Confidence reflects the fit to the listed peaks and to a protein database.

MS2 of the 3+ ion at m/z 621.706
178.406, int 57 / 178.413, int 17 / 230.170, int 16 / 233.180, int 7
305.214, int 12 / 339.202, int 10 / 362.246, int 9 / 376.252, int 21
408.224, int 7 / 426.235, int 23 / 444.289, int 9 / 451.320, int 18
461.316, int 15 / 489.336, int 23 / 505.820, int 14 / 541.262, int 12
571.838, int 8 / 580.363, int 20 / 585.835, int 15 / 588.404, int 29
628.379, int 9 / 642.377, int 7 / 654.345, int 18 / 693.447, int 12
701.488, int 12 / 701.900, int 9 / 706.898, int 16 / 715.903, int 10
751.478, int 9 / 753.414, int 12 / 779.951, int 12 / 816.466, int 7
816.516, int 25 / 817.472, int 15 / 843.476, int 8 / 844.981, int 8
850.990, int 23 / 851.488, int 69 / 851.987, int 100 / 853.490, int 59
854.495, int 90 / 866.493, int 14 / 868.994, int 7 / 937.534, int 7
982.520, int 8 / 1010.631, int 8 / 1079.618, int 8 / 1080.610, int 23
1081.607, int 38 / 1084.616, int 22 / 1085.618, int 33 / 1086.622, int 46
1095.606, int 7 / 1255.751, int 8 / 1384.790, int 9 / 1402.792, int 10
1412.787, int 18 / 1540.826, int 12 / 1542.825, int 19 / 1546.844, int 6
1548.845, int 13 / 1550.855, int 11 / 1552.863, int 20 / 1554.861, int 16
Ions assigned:
305.21,intact tag
451.32,y1
461.32,b1
505.82,b6^2
580.36,y2
585.84,b7^2
642.38,b8^2
693.45,y3
701.90,y9^2
706.90,b9^2
751.48,b4-NH3
982.52,y5
1010.63,b6
1095.61,y6
1384.79,y9-H2O
1402.79,y9
1412.79,b9
Peptide call: [TMTpro]-RPPILEC[Carbamidomethyl]LEK[TMTpro], secure
PTMs: a TMTpro tag on the N-terminus, carbamidomethylation on C7 and a TMTpro tag on K10
Chemical formula: C71[13C]14H145N17[15N]4O22S
Calculated monoisotopic mass: 1862.0945 Da
Share of listed intensity explained: 17%
Source protein: Remodeling and spacing factor 1 (RSF1, Q96T23)
Position in protein: 578-587
Taxon: Homo sapiens
Measured neutral mass: 1862.096 Da

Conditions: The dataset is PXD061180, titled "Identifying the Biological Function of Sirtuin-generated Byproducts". This one is from Homo sapiens. The sample: strain: HCT116; material: cell lysate; extract: soluble fraction after 48-58 °C heat gradient; multiplexed treatments: water control, O-acetyl-ADP-ribose, ADP-ribose, nicotinamide, NAD, AMP (1 mM each). The proteins underwent trypsin digestion. Instrument: Orbitrap Fusion Lumos, HCD.